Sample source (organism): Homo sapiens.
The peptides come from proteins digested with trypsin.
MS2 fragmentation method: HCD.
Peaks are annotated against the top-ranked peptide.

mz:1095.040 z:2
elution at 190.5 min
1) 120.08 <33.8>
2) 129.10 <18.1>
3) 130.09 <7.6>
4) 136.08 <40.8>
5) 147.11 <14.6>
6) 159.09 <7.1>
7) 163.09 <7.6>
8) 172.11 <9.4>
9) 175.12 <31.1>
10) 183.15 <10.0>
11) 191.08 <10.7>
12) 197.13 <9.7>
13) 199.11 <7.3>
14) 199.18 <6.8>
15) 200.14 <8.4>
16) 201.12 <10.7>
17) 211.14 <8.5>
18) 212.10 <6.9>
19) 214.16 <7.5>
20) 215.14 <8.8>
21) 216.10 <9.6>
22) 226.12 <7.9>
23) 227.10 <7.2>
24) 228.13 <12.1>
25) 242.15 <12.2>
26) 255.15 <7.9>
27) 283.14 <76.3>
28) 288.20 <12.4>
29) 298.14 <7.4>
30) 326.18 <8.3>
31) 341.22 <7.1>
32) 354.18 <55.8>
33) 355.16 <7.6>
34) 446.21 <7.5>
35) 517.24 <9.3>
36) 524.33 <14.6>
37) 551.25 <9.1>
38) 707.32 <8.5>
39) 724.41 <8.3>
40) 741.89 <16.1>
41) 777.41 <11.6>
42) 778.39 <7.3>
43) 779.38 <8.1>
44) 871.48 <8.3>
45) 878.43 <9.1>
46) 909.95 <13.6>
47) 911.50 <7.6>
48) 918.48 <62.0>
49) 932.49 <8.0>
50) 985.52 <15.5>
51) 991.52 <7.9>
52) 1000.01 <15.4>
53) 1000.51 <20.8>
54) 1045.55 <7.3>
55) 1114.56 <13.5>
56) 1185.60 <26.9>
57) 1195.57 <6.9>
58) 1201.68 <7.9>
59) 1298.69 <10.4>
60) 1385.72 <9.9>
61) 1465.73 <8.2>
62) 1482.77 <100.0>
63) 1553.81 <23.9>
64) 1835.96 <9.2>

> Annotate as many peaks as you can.
| m/z | ion |
|---|---|
| 120.08 | F immonium |
| 136.08 | Y immonium |
| 163.09 | a1 |
| 175.12 | y1 |
| 191.08 | b1 |
| 201.12 | internal SL |
| 283.14 | internal PGQ |
| 288.20 | y2 |
| 354.18 | internal PGQA |
| 446.21 | internal YPGQ |
| 524.33 | y4 |
| 707.32 | b6 |
| 724.41 | y6 |
| 741.89 | y13 2+ |
| 777.41 | y14 2+ |
| 871.48 | y7 |
| 909.95 | y17-NH3 2+ |
| 918.48 | y17 2+ |
| 985.52 | y8 |
| 1000.01 | y18 2+ |
| 1114.56 | y9 |
| 1185.60 | y10 |
| 1298.69 | y11 |
| 1385.72 | y12 |
| 1482.77 | y13 |
| 1553.81 | y14 |
| 1835.96 | y17 |

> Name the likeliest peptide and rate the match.
[+43.0058]-FYPGQAPSLAENFAEHVLR (very high, 99%)

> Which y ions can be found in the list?
y1, y2, y4, y6, y7, y8, y9, y10, y11, y12, y13, y14, y17 and y18.

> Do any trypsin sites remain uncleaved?
Count: 0.

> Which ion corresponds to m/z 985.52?
Ion: y8. m/z: 985.52. Corresponds to the last 8 residues (NFAEHVLR), charge 1+.